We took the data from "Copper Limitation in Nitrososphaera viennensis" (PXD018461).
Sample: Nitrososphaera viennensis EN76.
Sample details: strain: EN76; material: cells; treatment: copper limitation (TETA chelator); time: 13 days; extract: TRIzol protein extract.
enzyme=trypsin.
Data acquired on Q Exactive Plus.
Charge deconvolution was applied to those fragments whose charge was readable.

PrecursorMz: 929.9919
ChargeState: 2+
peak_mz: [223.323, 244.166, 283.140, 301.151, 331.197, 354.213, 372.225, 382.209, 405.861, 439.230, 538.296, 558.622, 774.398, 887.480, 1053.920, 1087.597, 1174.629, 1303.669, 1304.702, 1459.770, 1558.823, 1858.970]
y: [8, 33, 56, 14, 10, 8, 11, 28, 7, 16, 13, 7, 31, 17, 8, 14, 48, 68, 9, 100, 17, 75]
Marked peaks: y2 (244.166), y3 (331.197), y7 (774.398), y8 (887.480), y10 (1087.597), y11 (1174.629), y12 (1303.669), y14 (1459.770), y15 (1558.823), b4 (301.151), b4-18 (283.140), b5-18 (382.209), b6-18 (439.230), b7-18 (538.296), p (1858.970)
Sequence: AAGTVGVESSILGEKESPK
Probability: 0.99
Also possible: -
Molecular formula: C79H135N21O30 | Mass error: +0.5 ppm | Matched intensity: 90% | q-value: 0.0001 | From protein: Helicase domain protein (NVIE_009160, A0A060HNJ9) | Location: 725-743 | Precursor neutral mass: 1857.969 Da